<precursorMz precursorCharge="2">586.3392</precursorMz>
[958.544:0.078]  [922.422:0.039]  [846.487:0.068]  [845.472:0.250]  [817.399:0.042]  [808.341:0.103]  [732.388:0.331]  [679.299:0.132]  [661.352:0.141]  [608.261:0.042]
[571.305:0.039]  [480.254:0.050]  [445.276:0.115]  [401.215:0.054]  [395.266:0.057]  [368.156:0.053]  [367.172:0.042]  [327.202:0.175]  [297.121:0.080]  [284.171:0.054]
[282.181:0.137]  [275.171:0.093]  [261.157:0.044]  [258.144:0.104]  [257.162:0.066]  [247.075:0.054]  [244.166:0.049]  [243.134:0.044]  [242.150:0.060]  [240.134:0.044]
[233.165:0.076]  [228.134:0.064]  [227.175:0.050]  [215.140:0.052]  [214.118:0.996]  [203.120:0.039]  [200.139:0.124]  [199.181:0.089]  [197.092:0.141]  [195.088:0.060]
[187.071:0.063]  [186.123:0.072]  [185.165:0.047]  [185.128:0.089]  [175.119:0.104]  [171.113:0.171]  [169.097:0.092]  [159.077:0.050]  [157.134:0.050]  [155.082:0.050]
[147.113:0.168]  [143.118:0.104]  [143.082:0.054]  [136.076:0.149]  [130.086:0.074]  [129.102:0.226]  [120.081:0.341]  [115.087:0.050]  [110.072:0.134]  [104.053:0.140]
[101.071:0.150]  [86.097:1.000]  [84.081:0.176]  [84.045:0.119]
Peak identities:
147.113,y1 +K
275.171,y2 +Q
445.276,y4 +GL
661.352,y6 +SE
732.388,y7 +A
845.472,y8 +L
214.118,b2 +VN
327.202,b3 +I
129.102,y1-H2O
130.086,y1-NH3
257.162,y2-H2O
258.144,y2-NH3
197.092,b2-NH3
186.123,a2
143.118,GL-CO internal
157.134,LA-CO internal
159.077,AS internal
171.113,GL internal
185.128,LA internal
187.071,EG internal
199.181,IL-CO internal
200.139,NI-CO internal
227.175,IL internal
228.134,NI internal
242.150,LQ internal
84.045,imm(E-H2O)
84.081,imm(K-NH3)
86.097,imm(L/I)
101.071,imm(Q)
Putative peptide: VNILASEGLQK (0.99)
PTMs: none; Monoisotopic mass: 1170.6608 Da; Matched intensity: 66%; Bond coverage: 7 of 10; Source protein: PDZ domain-containing protein (LOC100804040, A0A0R0GJ52); Organism: Glycine max; Precursor neutral mass: 1170.664 Da; Stretches of unproven order: V1-N2, S6-E7, G8-L9

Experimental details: Material from Glycine max was analysed. Experimental condition: material: leaf; setting: growth chamber, vermiculite; time: 28 days after planting. Peptides were generated by digestion with trypsin. Acquired on Q Exactive HF.